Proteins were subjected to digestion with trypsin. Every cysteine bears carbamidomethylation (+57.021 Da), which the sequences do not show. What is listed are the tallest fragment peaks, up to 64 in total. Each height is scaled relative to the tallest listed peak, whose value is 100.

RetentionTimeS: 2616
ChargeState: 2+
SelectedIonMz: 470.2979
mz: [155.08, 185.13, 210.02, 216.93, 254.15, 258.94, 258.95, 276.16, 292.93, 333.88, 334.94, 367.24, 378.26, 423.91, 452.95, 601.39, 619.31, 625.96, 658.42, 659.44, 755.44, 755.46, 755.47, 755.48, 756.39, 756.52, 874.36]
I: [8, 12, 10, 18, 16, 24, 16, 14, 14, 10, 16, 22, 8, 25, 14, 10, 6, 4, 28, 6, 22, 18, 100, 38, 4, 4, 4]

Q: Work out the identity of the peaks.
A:
ion	m/z
b2	185.13
y2	276.16
int(LPGV)	367.24
y5	601.39
y6	658.42
y7	755.47

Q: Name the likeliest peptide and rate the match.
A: ALPGVLIEK - 0.98

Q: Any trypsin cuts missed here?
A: None were missed.

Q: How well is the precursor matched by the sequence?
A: A theoretical m/z of 470.2973 puts the error at +1.3 ppm.